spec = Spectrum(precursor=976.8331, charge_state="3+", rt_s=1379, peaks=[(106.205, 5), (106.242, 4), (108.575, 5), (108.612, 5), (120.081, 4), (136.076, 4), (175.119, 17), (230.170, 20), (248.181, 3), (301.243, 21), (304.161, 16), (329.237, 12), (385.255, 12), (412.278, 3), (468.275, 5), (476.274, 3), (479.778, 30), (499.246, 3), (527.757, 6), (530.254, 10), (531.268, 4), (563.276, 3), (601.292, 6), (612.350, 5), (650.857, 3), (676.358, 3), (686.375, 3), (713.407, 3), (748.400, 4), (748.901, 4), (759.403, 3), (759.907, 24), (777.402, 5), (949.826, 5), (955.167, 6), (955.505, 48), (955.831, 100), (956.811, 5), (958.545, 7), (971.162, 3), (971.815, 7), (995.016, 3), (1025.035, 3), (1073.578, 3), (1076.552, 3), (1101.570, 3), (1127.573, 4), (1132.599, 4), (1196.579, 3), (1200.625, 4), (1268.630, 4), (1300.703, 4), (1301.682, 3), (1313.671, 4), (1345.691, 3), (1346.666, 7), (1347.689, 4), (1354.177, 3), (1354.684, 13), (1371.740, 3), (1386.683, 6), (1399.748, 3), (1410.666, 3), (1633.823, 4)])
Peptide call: [TMT6plex]-VM[Oxidation]AETYGGAAVDFANIDK[TMT6plex]APEER, confident
Modified residues: a TMT 6/10/11-plex tag on the N-terminus, oxidation on M2 and a TMT 6/10/11-plex tag on K18; Explained intensity: 43%; Protein: Elongation factor Tu (tuf, A0A222ET68); Neutral mass: 2927.477 Da
Labelled peaks: 479.778 [y6++] | 759.907 [y11++] | 301.243 [a1+] | 230.170 [whole tag] | 175.119 [y1+] | 304.161 [y2+] | 329.237 [b1+] | 530.254 [y4+] | 958.545 [y6+] | 601.292 [y5+] | 612.350 [b4-CH4SO+] | 777.402 [b5+] | 120.081 [imm F] | 136.076 [imm Y] | 1300.703 [y9+] | 1633.823 [y12+] | 676.358 [b4+] | 1073.578 [y7+] | 1371.740 [y10+] | 971.162 [p-NH3+++] | 1076.552 [y18++] | 650.857 [y9++] | 1410.666 [b12+] | 713.407 [b5-CH4SO+] | 995.016 [y17++] | 476.274 [b2+] | 412.278 [b2-CH4SO+] | 1196.579 [b10+] | 686.375 [y10++]

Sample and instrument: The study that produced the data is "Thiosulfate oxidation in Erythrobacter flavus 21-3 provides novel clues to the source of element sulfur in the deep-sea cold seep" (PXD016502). Origin (species): Qipengyuania flava. The study asks how the cold-seep bacterium Erythrobacter flavus 21-3, which lacks the Sox complex, oxidises thiosulfate and makes zero-valent sulfur. TMT proteomics compared cells grown in 2216E medium with or without 40 mM thiosulfate, harvested at 18 h and 36 h, in three biological replicates. Candidate genes were then tested with knockout mutants. Enzymatic digestion was performed using trypsin. Mass spectrometer Q Exactive Plus, fragmentation HCD.